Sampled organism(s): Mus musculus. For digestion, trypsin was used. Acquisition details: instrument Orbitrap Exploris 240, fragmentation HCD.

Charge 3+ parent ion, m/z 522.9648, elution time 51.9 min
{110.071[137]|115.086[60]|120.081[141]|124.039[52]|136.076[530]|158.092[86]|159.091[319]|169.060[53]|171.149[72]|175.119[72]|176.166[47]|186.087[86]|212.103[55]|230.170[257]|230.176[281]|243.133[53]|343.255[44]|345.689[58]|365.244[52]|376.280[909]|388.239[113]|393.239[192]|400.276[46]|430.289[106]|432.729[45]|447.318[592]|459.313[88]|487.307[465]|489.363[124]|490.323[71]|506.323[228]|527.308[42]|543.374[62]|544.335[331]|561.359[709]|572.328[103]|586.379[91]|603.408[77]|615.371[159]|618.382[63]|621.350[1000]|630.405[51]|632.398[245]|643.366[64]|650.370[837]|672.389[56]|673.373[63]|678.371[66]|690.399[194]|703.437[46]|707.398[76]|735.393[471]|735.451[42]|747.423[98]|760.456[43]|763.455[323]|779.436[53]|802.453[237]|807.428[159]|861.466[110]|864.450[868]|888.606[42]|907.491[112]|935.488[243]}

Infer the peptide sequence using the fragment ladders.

Precursor neutral mass is 1565.873 Da (m/z 522.9648, charge state 3+).

y ladder from the C-terminus, baseline water + proton = 19.018:
y1 376.280: +357.262 = K(+229.16)
y2 447.318: +71.038 = A
y3 561.359: +114.041 = N
y4 632.398: +71.039 = A
y5 703.437: +71.039 = A
y6 760.456: +57.019 = G
Taking the last y ion from MH+ leaves 806.42 = a gap (residues unknown)

b ladder, starting at 1.007 for a proton, read from the N-terminus:
b1 393.239: +392.232 = Y with the terminal +229.16
b2 506.323: +113.084 = L/I
b3 621.350: +115.027 = D
b4 807.428: +186.078 = W
b5 864.450: +57.022 = G
b6 935.488: +71.038 = A

Peptide matched to the spectrum: [TMT6plex]-YLDWGAANAK[TMT6plex], computed mass 1565.861 Da. The ladders do not distinguish L from I.

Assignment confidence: strong
Fragment assignments: 136.076 [Imm-Y], 158.092 [int. AN-CO], 159.091 [Imm-W], 186.087 [int. AN], 365.244 [a1], 376.280 [y1], 393.239 [b1], 430.289 [y2-NH3], 447.318 [y2], 506.323 [b2], 544.335 [y3-NH3], 561.359 [y3], 615.371 [y4-NH3], 621.350 [b3], 632.398 [y4], 703.437 [y5], 760.456 [y6], 779.436 [a4], 807.428 [b4], 864.450 [b5], 907.491 [a6], 935.488 [b6]